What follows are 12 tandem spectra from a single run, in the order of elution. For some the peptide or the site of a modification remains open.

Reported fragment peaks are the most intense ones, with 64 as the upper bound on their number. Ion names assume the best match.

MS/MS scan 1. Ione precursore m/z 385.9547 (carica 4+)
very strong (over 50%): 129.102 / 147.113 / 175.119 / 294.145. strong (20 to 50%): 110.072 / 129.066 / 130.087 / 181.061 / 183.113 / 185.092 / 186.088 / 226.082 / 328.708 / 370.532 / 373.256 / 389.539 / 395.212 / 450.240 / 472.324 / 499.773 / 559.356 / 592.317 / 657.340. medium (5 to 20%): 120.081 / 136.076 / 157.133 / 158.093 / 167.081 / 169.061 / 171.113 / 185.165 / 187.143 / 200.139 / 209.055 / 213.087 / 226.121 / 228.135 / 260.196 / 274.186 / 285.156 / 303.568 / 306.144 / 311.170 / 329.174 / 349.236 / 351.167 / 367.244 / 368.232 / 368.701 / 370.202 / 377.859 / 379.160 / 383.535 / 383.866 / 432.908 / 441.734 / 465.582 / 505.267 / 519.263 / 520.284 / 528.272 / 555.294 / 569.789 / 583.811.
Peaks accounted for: 147.113 y_1 +K, 260.196 y_2 +L, 520.284 y_4 +EM, 657.340 y_5 +H, 329.174 y_5^2+, 450.240 y_7^2+ +NK, 499.773 y_8^2+ +V, 592.317 y_10^2+ +GQ, 395.212 y_10^3+, 432.908 y_11^3+ +L, 383.866 b_10^3+, 129.102 y_1-H2O, 130.087 y_1-NH3, 441.734 y_7-NH3^2+, 555.294 y_9-NH3^2+, 583.811 y_10-NH3^2+, 226.082 b_2-H2O, 285.156 int NLG, 110.072 imm(H)
Peptide: ENLGQVNKHEMLK selected as M+1 (very strong)
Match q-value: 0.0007
Source protein: Epoxide hydrolase 1 (EPHX1, A0A3Q1M9R4)
Organism: Bos taurus
Order taken from the database: E1-N2, G4-Q5, N7-K8

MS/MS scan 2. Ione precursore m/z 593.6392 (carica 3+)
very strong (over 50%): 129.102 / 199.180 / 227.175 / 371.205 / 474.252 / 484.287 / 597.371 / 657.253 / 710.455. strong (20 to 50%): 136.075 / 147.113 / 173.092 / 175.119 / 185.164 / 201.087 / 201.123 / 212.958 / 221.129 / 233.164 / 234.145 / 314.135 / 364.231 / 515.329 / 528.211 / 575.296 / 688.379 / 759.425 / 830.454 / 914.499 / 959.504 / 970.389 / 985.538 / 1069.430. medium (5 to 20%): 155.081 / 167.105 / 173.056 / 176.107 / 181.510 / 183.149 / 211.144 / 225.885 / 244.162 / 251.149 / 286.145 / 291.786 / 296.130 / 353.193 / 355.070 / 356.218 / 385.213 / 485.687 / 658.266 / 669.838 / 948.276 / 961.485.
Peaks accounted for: 147.113 y_1 +K, 234.145 y_2 +S, 371.205 y_3 +H, 484.287 y_4 +I, 597.371 y_5 +I, 710.455 y_6 +I, 528.211 b_4, 657.253 b_5 +E, 970.389 b_8 +PTD, 129.102 y_1-H2O, 353.193 y_3-H2O, 221.129 a_2, 314.135 int PTD, 364.231 int IIH
Peptide: FTC(triox)KEPTDVIIIHSK (strong)
Precursor mass error: +2.1 ppm
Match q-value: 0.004
Source protein: Aminopeptidase N (ANPEP, P79098)
Organism: Bos taurus
Order taken from the database: F1-K4, P6-D8

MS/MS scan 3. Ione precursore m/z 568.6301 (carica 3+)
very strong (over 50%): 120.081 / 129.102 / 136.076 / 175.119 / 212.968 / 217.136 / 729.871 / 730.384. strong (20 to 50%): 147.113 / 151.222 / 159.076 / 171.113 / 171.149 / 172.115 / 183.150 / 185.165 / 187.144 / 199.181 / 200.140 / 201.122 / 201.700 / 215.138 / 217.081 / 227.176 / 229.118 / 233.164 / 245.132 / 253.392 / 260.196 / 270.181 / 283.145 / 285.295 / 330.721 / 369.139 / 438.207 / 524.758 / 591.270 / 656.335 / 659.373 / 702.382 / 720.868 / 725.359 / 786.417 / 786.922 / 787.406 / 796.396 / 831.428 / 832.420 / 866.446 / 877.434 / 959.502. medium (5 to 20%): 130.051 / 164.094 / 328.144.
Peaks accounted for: 147.113 y_1 +K, 260.196 y_2 +L, 702.382 y_6, 831.428 y_7 +E, 959.502 y_8 +K, 729.871 y_12^2+, 786.417 y_13^2+ +L, 245.132 b_2 +ML, 129.102 y_1-H2O, 720.868 y_12-H2O^2+, 217.136 a_2, 786.922 y_13^2+ 13C
Peptide: MLEEQIKEGEQQLK selected as M+1 (very strong)
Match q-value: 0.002
Source protein: Sorting nexin-4 (SNX4, A1A4L0)
Organism: Bos taurus
Order taken from the database: E3-I6, G9-Q12

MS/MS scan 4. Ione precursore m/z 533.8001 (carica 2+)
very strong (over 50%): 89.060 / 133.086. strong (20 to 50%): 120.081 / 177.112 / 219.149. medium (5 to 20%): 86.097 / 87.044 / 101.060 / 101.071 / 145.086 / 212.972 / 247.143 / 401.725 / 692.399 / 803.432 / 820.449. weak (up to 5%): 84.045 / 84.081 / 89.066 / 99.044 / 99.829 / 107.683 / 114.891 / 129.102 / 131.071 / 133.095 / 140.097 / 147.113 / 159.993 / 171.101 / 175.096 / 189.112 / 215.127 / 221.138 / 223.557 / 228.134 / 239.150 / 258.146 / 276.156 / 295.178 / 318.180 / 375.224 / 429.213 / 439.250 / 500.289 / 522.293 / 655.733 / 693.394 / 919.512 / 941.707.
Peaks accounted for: 147.113 y_1 +K, 276.156 y_2 +E, 375.224 y_3 +V, 522.293 y_4 +F, 692.399 y_6 +GI, 247.143 b_2 +FV, 129.102 y_1-H2O, 258.146 y_2-H2O, 803.432 y_7-NH3, 401.725 y_7-H2O^2+, 219.149 a_2, 318.180 int GIF, 84.045 imm(E-H2O), 84.081 imm(K-NH3), 86.097 imm(L/I), 101.071 imm(Q), 120.081 imm(F)
Peptide: FVQGIFVEK (very strong)
Precursor mass error: -0.2 ppm
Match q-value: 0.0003
Order taken from the database: F1-V2, G4-I5

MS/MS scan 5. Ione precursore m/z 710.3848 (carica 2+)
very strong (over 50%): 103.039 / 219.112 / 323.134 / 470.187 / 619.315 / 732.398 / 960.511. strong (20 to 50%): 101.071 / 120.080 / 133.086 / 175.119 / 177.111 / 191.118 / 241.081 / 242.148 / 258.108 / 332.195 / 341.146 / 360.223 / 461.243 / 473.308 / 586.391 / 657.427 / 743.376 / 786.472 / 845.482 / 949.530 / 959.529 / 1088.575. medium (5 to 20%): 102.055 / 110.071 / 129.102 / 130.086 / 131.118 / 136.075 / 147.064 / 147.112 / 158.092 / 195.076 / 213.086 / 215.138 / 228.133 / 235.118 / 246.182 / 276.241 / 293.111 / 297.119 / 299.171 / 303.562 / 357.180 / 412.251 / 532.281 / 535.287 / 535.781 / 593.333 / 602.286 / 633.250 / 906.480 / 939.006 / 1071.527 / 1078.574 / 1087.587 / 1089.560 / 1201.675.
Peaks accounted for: 175.119 y_1 +R, 461.243 y_4 +SQA, 532.281 y_5 +A, 619.315 y_6 +S, 732.398 y_7 +L, 845.482 y_8 +L, 960.511 y_9 +N(deam), 1088.575 y_10 +Q, 219.112 b_2 +AF, 332.195 b_3 +L, 959.529 b_9, 158.092 y_1-NH3, 602.286 y_6-NH3, 1071.527 y_10-NH3, 535.781 y_10-H2O^2+, 191.118 a_2, 242.148 int LQ, 101.071 imm(Q), 120.080 imm(F)
Peptide: AFLQN(deam)LLSASQAR (strong); alternatively AFLQ(deam)NLLSASQAR (very weak)
The peaks do not settle the modification site.
Precursor mass error: +2.3 ppm
Source protein: Fumarylacetoacetase (FAH, A5PKH3)
Organism: Bos taurus
Order taken from the database: A1-F2, S10-A12

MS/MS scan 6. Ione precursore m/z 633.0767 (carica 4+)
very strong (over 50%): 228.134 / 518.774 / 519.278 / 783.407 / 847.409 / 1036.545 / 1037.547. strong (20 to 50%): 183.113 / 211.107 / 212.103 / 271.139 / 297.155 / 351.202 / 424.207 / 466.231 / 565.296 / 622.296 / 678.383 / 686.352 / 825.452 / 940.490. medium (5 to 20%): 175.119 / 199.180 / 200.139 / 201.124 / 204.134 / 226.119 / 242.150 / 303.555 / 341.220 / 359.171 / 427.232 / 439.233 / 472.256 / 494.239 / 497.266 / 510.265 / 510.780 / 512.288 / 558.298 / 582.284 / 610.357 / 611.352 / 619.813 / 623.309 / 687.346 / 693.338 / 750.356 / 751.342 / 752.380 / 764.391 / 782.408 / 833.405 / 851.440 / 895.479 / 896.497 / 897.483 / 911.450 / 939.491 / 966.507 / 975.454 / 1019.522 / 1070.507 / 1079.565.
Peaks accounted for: 175.119 y_1 +R, 494.239 y_4 +TM(ox)A, 622.296 y_6 +GA, 693.338 y_7 +A, 750.356 y_8 +G, 847.409 y_9 +P, 424.207 y_9^2+, 975.454 y_10 +Q, 201.124 b_2 +LS, 497.266 b_5 +PAQ, 610.357 b_6 +L, 782.408 b_8 +GD, 895.479 b_9 +I, 558.298 y_6-CH4SO, 783.407 y_9-CH4SO, 183.113 b_2-H2O, 351.202 b_4-H2O, 764.391 b_8-H2O, 226.119 int PGA, 271.139 int VGN, 297.155 int PAQ, 341.220 int VLQ, 582.284 int PAQLGD
Peptide: LSPAQLGDIC(pam)VGNVLQPGAGATM(ox)AR selected as M+3 (strong); alternatively LSPAQLGDIC(pam)VGN(deam)VLQPGAGATM(ox)AR selected as M+2 (very weak)
Either deamidation, or the instrument picked a heavier isotope.
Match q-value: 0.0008
Source protein: Acetyl-CoA acyltransferase 1 (ACAA1, Q3ZC41)
Organism: Bos taurus
Order taken from the database: L1-S2, P3-Q5, G7-D8, C10-L15, G20-A21, T22-A24

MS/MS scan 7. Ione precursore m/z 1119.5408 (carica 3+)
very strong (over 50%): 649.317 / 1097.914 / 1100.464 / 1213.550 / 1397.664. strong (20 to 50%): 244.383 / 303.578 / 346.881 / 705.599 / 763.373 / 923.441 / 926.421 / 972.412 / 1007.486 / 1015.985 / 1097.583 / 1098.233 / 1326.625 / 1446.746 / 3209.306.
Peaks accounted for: 649.317 y_5, 926.421 y_7 +YN, 1100.464 y_8 +C(pam), 1213.550 y_9 +L, 1326.625 y_10 +I, 1397.664 y_11 +A, 1015.985 b_18^2+
Peptide: IRVDVLENQTM(ox)DTAN(deam)ELAILC(pam)YNPEFEK (very weak); alternatively IRVDVLEN(deam)QTM(ox)DTANELAILC(pam)YNPEFEK (very weak); alternatively IRVDVLENQTM(ox)DTANELAILC(pam)YNPEFEK selected as M+1 (very weak); alternatively IRVDVLENQ(deam)TM(ox)DTANELAILC(pam)YNPEFEK (very weak)
Either deamidation, or the instrument picked a heavier isotope.

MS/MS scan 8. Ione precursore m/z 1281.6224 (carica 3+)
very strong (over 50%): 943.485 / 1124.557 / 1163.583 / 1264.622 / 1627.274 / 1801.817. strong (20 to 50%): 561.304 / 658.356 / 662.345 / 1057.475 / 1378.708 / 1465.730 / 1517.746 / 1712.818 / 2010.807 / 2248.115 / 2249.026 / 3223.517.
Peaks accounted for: 943.485 y_9, 1163.583 y_11 +GY, 1264.622 y_12 +T, 2248.115 y_20, 1124.557 y_20^2+, 1627.274 y_29^2+
Peptide: LSAM(ox)GLGYEDIDEIAPHIVYC(pam)SITGYGQTGPLSQR selected as M+1 (weak)

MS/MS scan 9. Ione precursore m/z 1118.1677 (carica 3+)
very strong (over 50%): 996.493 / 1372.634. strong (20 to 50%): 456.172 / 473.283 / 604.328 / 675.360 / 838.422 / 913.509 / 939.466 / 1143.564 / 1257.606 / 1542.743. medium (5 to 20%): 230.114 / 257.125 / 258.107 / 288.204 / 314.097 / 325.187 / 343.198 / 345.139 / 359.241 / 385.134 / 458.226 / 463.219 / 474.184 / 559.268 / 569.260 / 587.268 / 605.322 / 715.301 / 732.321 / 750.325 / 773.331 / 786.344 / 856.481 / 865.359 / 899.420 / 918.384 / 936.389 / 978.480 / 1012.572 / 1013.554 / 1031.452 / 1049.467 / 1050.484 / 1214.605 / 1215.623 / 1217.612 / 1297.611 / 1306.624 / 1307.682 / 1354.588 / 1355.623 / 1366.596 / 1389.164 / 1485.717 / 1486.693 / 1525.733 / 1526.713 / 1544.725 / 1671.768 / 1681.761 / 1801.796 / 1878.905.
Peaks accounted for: 288.204 y_2 +LR, 359.241 y_3 +A, 473.283 y_4 +N, 604.328 y_5 +M, 675.360 y_6 +A, 838.422 y_7 +Y, 939.466 y_8 +T, 996.493 y_9 +G, 1143.564 y_10 +F, 1257.606 y_11 +N, 1372.634 y_12 +D, 1485.717 y_13 +I, 1542.743 y_14 +G, 1671.768 y_15 +E, 474.184 b_5, 587.268 b_6 +L, 750.325 b_7 +Y, 865.359 b_8 +D, 936.389 b_9 +A, 1049.467 b_10 +I, 1366.596 b_13 +MN(deam)A, 978.480 y_9-H2O, 1355.623 y_12-NH3, 314.097 b_3-H2O, 385.134 b_4-H2O, 456.172 b_5-H2O, 569.260 b_6-H2O, 732.321 b_7-H2O, 918.384 b_9-H2O, 230.114 int SAA, 257.125 int AGQ, 258.107 int QE, 343.198 int SAAL, 345.139 int DSAA, 463.219 int ALYD
Peptide: EDSAALYDAIMN(deam)AGQEEGIDNFGTYAMNALR selected as M+1 (weak); alternatively EDSAALYDAIMNAGQEEGIDNFGTYAMNALR selected as M+2 (very weak)
Either deamidation, or the instrument picked a heavier isotope.
Source protein: Dimethylglycine dehydrogenase (DMGDH, F1MDJ6)
Organism: Bos taurus

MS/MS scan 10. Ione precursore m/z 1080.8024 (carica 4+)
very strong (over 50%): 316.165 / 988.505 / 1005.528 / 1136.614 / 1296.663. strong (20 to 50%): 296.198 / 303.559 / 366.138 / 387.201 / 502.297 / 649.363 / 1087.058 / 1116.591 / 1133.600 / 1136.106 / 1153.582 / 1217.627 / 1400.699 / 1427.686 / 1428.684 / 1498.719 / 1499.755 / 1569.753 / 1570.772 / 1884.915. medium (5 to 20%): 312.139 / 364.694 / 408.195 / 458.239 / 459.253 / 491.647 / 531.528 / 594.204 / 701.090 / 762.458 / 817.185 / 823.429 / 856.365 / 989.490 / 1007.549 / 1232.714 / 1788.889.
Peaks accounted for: 502.297 y_4, 649.363 y_5 +F, 762.458 y_6 +L, 1005.528 y_8 +NE, 1133.600 y_9 +Q, 1296.663 y_10 +Y, 1427.686 y_11 +M, 1498.719 y_12 +A, 1569.753 y_13 +A, 1884.915 y_16 +PFA, 856.365 b_8, 1153.582 b_11 +LAL, 988.505 b_18^2+, 1136.106 b_21^2+ +PVV, 1217.627 b_22^2+ +Y, 823.429 b_15-H2O^2+, 296.198 int PVV, 316.165 int PFA, 387.201 int PFAA, 458.239 int PFAAA, 1136.614 b_21^2+ 13C, 1428.684 y_11 13C
Peptide: EGDPENTLLALQRPEAQLPVVYPFAAAMYQNELFNLQK selected as M+2 (strong)
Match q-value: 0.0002
Source protein: IQ motif containing GTPase activating protein 2 (IQGAP2, A0AAA9TLU6)
Organism: Bos taurus
Order taken from the database: E1-L8, L9-L11, Q12-L18, P19-V21, P23-A25, N31-E32, N35-K38

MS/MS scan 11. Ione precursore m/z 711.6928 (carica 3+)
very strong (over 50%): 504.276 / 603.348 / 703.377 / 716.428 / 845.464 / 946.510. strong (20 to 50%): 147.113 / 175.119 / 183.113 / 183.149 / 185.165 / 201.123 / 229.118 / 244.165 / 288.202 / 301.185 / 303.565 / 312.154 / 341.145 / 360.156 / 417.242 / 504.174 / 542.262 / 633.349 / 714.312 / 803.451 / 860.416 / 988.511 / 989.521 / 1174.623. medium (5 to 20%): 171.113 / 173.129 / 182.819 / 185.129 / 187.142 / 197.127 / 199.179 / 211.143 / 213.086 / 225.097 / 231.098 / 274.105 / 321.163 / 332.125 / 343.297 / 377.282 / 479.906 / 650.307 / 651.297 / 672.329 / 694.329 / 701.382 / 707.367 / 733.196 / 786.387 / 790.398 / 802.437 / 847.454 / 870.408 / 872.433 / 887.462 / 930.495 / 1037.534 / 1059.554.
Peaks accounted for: 175.119 y_1 +R, 288.202 y_2 +L, 417.242 y_3 +E, 504.276 y_4 +S, 603.348 y_5 +V, 716.428 y_6 +I, 845.464 y_7 +E, 946.510 y_8 +T, 1174.623 y_10 +DL, 504.174 b_5, 714.312 b_7 +PL, 650.307 b_7-CH4SO, 332.125 int PSM(ox), 360.156 int PFD, 542.262 int PSM(ox)PL
Peptide: GDPSM(ox)PLPFDLTEIVSELR selected as M+1 (strong)
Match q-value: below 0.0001
Source protein: Alpha-ketoglutarate-dependent dioxygenase FTO (FTO, A0AAA9TZA6)
Organism: Bos taurus
Order taken from the database: G1-M5, P6-L7, P8-F9, D10-L11

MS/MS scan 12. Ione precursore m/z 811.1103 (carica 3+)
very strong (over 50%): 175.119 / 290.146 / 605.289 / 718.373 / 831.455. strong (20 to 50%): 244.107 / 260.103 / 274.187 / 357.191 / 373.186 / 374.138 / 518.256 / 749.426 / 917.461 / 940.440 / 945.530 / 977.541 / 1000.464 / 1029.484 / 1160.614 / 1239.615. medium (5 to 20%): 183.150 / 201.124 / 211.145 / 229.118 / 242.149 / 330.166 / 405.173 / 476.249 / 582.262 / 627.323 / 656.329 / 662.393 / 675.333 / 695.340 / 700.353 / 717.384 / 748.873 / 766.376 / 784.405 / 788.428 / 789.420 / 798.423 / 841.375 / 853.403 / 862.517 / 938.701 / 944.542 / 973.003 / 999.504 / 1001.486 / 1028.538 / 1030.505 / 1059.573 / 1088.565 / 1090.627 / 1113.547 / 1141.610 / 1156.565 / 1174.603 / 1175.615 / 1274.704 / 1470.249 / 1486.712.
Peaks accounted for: 175.119 y_1 +R, 662.393 y_5, 749.426 y_6 +S, 862.517 y_7 +I, 977.541 y_8 +D, 1090.627 y_9 +L, 831.455 y_14^2+, 656.329 b_6, 999.504 b_9 +LTE
Peptide: IENLDALTELEVLDISFNLLR selected as M+1 (strong)
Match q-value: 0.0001
Source protein: Protein phosphatase 1 regulatory subunit 7 (PPP1R7, Q3T0W4)
Organism: Bos taurus
Order taken from the database: I1-A6, T8-E9, L10-V12, F17-L20

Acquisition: Source organism: Bos taurus. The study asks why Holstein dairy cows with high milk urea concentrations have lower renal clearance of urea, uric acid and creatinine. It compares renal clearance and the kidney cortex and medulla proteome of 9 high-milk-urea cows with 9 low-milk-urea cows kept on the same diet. Kidney cortex and medulla powder was lysed, separated by SDS-PAGE, and each lane cut into 10 slices for in-gel trypsin digestion. Peptides were run on EASY-nLC 1200 C18 nanoLC with a Q Exactive HF Orbitrap; slice data merged per animal. Conditions of this sample: strain: German Holstein; material: kidney cortex and medulla; medium: total mixed ration, 15% crude protein. Cleavage enzyme: trypsin. The peptides were measured on Q Exactive HF.